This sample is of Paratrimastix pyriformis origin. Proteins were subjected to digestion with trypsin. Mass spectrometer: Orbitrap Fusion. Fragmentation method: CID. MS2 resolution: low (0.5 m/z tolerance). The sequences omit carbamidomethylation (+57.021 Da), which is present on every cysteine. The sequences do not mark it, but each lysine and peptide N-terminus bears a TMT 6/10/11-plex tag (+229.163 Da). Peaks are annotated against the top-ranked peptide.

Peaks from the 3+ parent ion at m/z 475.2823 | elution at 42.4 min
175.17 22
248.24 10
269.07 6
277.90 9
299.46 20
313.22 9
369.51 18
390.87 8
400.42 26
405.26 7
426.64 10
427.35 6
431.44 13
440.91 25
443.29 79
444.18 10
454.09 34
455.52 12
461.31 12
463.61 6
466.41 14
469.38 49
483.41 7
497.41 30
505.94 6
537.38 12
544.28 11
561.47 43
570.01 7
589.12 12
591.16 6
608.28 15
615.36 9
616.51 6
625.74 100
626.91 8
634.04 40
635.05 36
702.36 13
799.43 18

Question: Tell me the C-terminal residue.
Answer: Arginine, symbol R.

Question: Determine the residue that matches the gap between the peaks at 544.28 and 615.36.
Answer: With a residue mass of 71.04, alanine (A) matches the gap of 71.08.

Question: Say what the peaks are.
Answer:
  175.17 y1 +R
  431.44 y3 +QQ
  544.28 y4 +L
  615.36 y5 +A
  702.36 y6 +S
  799.43 y7 +P
  400.42 y7^2
  483.41 b2 +RP
  277.90 b3^2 +A
  313.22 b4^2 +A
  405.26 b6^2 +PS
  440.91 b7^2 +A
  497.41 b8^2 +L
  561.47 b9^2 +Q
  625.74 b10^2 +Q
  466.41 b2-NH3
  537.38 b3-NH3
  469.38 prec-H2O^3

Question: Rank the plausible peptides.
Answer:
  RPAAPSALQQR: 99%

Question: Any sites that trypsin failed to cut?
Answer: It has none.

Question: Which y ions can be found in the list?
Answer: y1, y3, y4, y5, y6 and y7.